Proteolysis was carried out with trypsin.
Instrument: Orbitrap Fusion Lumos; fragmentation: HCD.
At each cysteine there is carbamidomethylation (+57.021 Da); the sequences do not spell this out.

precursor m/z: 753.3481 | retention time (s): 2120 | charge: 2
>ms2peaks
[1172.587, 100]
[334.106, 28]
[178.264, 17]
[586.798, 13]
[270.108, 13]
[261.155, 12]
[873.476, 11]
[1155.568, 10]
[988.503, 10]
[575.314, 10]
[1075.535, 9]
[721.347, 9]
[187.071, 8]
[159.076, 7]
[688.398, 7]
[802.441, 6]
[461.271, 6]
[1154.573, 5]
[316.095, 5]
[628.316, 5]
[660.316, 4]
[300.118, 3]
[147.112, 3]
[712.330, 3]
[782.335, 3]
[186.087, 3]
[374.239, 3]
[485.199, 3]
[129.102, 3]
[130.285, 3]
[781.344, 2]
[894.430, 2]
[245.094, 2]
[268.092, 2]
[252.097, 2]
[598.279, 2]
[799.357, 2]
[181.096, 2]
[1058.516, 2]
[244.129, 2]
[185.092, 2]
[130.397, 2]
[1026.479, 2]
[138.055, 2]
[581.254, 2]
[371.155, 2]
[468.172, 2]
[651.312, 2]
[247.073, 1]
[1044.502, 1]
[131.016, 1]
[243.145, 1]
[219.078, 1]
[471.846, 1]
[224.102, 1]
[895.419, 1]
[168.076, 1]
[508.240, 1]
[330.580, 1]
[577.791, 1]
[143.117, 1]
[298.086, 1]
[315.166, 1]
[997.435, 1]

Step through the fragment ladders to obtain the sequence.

The precursor is at m/z 753.3481, its charge is 2+, and its neutral mass is 1504.682 Da.

y series, reading in from the C-terminus, initial value water plus a proton (19.018):
y1 147.112: +128.094 = K
y2 261.155: +114.043 = N
y3 374.239: +113.084 = L/I
y4 461.271: +87.032 = S
y5 575.314: +114.043 = N
y6 688.398: +113.084 = L/I
y7 802.441: +114.043 = N
y8 873.476: +71.035 = A
y9 988.503: +115.027 = D
y10 1075.535: +87.032 = S
y11 1172.587: +97.052 = P
Interval from the last y ion to the full peptide (MH+): 333.10 = possibly M(+15.99) + W (order not shown)

b ladder, read from the N-terminal end, beginning with a proton (1.007):
b(n) 187.071: +186.064 = possibly W, or A + D, or E + G (order not shown)
b(n) 334.106: +147.035 = M(+15.99)

That gives [gap 186.064]M(ox)PSDANLNSLNK; these steps do not settle the rest. L is written for L/I.

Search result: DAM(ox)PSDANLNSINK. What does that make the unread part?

Gap 186.064 -> DA (186.064)
The whole peptide comes to 1504.683 Da, against 1504.682 measured.

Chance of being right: 99%
Peaks accounted for: {"y1-H2O": 129.102, "y1": 147.112, "a2": 159.076, "internal-PS": 185.092, "internal-AN": 186.087, "b2": 187.071, "internal-AM(ox)": 219.078, "y2-H2O": 243.145, "y2-NH3": 244.129, "internal-M(ox)P": 245.094, "y2": 261.155, "b3-CH4SO": 270.108, "internal-PSD": 300.118, "internal-LNS": 315.166, "b3-H2O": 316.095, "b3": 334.106, "internal-PSDA": 371.155, "y3": 374.239, "y4": 461.271, "internal-PSDAN": 485.199, "y5": 575.314, "y11-H2O²⁺": 577.791, "y11²⁺": 586.798, "internal-PSDANL": 598.279, "y12-CH4SO²⁺": 628.316, "y12-H2O²⁺": 651.312, "y12²⁺": 660.316, "y6": 688.398, "parent-CH4SO²⁺": 721.347, "y7": 802.441, "y8": 873.476, "y9": 988.503, "y10-NH3": 1058.516, "y10": 1075.535, "y11-H2O": 1154.573, "y11-NH3": 1155.568, "y11": 1172.587}